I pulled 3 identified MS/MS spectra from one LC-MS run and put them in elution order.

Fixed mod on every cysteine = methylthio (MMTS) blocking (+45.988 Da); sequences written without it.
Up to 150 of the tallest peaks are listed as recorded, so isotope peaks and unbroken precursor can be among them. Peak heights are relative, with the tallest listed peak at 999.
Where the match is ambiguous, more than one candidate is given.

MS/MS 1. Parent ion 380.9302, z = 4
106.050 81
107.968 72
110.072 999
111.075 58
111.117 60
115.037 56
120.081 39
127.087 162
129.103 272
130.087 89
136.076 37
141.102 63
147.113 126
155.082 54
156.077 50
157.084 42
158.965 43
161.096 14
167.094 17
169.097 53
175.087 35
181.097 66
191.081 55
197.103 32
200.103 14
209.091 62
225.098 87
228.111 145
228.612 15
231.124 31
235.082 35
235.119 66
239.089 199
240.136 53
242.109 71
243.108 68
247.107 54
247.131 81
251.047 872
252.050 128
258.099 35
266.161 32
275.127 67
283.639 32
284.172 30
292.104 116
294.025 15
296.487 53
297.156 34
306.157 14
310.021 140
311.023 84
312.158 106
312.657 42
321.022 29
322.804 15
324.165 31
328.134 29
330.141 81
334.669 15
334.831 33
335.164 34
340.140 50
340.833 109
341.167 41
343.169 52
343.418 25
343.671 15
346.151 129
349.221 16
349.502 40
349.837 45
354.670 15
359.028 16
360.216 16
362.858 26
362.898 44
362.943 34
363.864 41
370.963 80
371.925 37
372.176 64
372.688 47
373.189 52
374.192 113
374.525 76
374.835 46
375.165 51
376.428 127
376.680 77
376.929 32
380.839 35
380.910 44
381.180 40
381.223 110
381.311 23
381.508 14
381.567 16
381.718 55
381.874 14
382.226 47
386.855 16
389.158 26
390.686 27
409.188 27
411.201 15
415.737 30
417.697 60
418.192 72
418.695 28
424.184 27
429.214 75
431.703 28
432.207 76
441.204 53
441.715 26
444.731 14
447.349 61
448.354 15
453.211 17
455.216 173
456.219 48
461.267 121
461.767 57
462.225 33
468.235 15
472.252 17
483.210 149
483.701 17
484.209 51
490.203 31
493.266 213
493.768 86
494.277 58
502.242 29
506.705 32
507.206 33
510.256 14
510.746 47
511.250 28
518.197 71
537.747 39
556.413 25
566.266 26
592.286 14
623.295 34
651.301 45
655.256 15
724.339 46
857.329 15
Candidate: EPHHPAQTGHVSHS - confident, 99%
Labelled peaks:
110.072 imm H
483.210 b4-H2O
346.151 b3-H2O
376.428 parent-H2O++++
340.833 y10+++
225.098 y2-H2O
106.050 y1
330.141 y3
376.680 parent-NH3++++
432.207 y12+++
429.214 y4
418.192 y8-NH3++
242.109 b4-H2O++
243.108 y2
372.176 internal PHH
209.091 b2-H2O
417.697 y8-H2O++
111.075 imm H iso1
441.204 b8-NH3++
484.209 b4-H2O iso1
510.746 y10++
724.339 y7
651.301 b6-H2O
341.167 y10+++ iso1
537.747 b10-H2O++
335.164 b6++
297.156 internal PAQ
623.295 y6
462.225 y9++
376.929 parent-NH3++++ iso1
283.639 y5++
324.165 internal HVS
502.242 y10-NH3++
418.695 y8-NH3++ iso1
511.250 y10++ iso1
566.266 y5
453.211 y9-H2O++
411.201 y4-H2O
592.286 internal PAQTGH
306.157 internal HPA

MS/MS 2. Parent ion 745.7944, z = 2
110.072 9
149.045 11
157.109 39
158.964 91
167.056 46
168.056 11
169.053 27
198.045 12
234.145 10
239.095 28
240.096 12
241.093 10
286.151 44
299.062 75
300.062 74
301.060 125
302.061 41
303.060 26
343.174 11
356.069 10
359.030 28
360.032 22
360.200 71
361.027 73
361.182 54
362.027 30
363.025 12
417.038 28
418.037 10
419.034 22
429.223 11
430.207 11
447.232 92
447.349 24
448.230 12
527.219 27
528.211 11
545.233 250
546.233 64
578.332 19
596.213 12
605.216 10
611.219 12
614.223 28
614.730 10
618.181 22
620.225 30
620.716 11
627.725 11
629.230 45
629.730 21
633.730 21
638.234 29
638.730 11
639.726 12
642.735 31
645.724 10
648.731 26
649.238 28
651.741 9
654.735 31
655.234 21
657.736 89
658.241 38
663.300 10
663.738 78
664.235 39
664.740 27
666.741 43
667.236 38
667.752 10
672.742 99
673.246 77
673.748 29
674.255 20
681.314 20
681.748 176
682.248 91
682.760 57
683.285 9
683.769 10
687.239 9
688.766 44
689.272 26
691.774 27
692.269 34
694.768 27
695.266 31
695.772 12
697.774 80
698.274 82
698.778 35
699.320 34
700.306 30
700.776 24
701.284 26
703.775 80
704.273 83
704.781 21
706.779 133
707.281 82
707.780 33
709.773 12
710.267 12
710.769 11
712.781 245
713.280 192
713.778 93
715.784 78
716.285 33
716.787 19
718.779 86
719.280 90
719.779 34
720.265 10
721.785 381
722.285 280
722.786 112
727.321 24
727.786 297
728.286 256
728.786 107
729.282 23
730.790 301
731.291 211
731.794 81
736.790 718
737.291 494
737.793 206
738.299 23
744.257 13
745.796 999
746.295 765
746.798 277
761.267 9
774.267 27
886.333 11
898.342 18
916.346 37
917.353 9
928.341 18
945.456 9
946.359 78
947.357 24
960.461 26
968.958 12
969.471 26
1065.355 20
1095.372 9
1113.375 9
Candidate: REGSDHSSSFESK with a calcium ion in place of two protons (+37.947 Da); the site is not settled - fairly confident, 90%
Labelled peaks:
745.796 parent++
746.295 parent++ iso1
736.790 parent-H2O++
737.291 parent-H2O++ iso1
746.798 parent++ iso2
545.233 b5
737.793 parent-H2O++ iso2
672.742 b12++
946.359 y8
663.738 b12-H2O++
673.246 b12++ iso1
546.233 b5 iso1
629.230 b11++
286.151 b2
664.235 b12-H2O++ iso1
620.225 b11-H2O++
673.748 b12++ iso2
664.740 b12-H2O++ iso2
527.219 b5-H2O
947.357 y8 iso1
738.299 parent-H2O++ iso3
629.730 b11++ iso1
674.255 b12++ iso3
928.341 y8-H2O
528.211 b5-NH3
343.174 b3
620.716 b11-NH3++
430.207 b4
234.145 y2
110.072 imm H

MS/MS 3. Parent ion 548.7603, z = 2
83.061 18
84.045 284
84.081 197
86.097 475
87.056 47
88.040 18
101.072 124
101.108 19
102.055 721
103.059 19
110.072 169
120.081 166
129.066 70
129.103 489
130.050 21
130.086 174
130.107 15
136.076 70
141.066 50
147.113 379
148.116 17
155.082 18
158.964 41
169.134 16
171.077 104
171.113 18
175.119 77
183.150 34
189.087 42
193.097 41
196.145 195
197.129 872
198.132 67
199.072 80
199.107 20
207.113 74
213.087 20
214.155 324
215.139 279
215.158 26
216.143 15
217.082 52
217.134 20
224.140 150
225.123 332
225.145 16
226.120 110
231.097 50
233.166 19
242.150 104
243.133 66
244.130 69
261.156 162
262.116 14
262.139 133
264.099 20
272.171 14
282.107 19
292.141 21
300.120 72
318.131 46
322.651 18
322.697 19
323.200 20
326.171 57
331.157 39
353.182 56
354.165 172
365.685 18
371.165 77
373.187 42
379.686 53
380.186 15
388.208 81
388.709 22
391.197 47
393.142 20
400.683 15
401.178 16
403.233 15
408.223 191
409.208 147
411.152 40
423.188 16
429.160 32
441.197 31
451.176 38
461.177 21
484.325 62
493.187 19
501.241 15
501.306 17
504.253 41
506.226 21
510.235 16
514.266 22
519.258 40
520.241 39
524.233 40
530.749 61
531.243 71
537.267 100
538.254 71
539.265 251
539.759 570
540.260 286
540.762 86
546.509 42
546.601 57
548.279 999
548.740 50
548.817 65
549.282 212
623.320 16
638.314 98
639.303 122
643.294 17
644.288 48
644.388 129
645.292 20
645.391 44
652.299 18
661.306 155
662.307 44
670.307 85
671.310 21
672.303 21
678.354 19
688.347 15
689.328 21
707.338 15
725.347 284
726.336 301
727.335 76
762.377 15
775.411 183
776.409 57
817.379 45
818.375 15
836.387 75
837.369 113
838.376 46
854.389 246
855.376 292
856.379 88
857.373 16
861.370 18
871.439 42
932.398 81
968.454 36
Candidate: QLESTEFN[Deamidated]K - confident, 98%
Labelled peaks:
102.055 imm E
539.759 parent-H2O++
129.103 y1-H2O
86.097 imm L/I
147.113 y1
225.123 b2-NH3
214.155 a2
726.336 y6
855.376 y7
540.260 parent-H2O++ iso1
84.045 imm E-H2O
84.081 imm K-NH3
130.086 y1-NH3
354.165 b3-NH3
120.081 imm F
224.140 b2-H2O
409.208 y3
262.139 y2
101.072 a1
639.303 y5
837.369 y7-H2O
242.150 b2
856.379 y7 iso1
540.762 parent-H2O++ iso2
670.307 b6-H2O
932.398 b8-H2O
727.335 y6 iso1
300.120 internal EST-H2O
538.254 y4
244.130 y2-H2O
353.182 b3-H2O
391.197 y3-H2O
838.376 y7-H2O iso1
318.131 internal EST
817.379 b7-H2O
520.241 y4-H2O
968.454 y8
441.197 b4-NH3
215.158 a2 iso1
671.310 b6-H2O iso1
101.108 imm K
103.059 imm E iso1
148.116 y1 iso1
225.145 b2-H2O iso1
130.107 y1-H2O iso1
818.375 b7-H2O iso1

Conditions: This one is from Homo sapiens. The study identifies PHF3 as a reader of the phosphorylated RNA polymerase II C-terminal domain and a regulator of transcription and mRNA stability. This dataset maps the PHF3 interactome: FLAG-tagged PHF3 was transiently expressed in HEK293T cells and immunoprecipitated with anti-FLAG beads, with empty-vector immunoprecipitations as controls, across several independent experiments. Sample details: strain: HEK293T; material: cells (anti-FLAG immunoprecipitate); time: 48 h after transfection. Proteolysis: trypsin. The mass spectrometer used was Q Exactive, with HCD as the fragmentation method.